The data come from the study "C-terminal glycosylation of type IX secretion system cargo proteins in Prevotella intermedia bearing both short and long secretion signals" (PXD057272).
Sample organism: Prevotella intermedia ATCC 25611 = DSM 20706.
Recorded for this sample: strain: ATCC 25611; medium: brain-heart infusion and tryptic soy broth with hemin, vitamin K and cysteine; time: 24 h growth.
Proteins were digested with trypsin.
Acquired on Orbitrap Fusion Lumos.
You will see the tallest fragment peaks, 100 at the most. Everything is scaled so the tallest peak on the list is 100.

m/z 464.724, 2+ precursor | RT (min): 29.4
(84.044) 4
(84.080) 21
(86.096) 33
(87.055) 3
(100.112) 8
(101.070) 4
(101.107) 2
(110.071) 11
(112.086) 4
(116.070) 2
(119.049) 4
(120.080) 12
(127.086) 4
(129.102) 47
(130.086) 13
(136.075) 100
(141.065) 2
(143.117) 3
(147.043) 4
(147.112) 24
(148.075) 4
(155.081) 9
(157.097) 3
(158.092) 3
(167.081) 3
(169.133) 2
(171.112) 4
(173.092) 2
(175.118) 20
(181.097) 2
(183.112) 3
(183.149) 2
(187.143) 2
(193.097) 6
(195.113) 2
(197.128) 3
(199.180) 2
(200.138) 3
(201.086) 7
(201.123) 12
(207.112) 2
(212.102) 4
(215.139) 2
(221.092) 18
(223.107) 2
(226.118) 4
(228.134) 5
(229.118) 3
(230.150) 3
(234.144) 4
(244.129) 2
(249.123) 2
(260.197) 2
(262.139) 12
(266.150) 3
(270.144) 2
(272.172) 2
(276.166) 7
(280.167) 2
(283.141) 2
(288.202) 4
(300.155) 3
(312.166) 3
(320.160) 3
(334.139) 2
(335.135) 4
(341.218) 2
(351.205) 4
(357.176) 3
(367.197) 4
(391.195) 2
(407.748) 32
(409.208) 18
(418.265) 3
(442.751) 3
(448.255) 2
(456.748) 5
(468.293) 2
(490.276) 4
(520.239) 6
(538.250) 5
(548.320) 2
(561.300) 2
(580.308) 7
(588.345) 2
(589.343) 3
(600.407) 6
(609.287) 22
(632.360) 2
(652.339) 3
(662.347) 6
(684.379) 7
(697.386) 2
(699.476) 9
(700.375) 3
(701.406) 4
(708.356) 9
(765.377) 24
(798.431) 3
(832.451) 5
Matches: {"YGVAEFDK": "very high, 99%"}
Observed mass: 927.433 Da; Order not fixed by the main ion series: none
What each peak is: 136.075 [immonium Y], 129.102 [y(1)-H2O+], 765.377 [y(7)+], 147.112 [y(1)+], 609.287 [y(5)+], 84.080 [immonium K-NH3], 221.092 [b(2)+], 409.208 [y(3)+], 130.086 [y(1)-NH3+], 262.139 [y(2)+], 120.080 [immonium F], 708.356 [y(6)+], 193.097 [a(2)+], 520.239 [b(5)+], 538.250 [y(4)+], 228.134 [GVA internal], 84.044 [immonium E-H2O], 300.155 [VAE internal], 357.176 [GVAE internal], 320.160 [b(3)+], 244.129 [y(2)-H2O+], 391.195 [b(4)+], 101.107 [immonium K]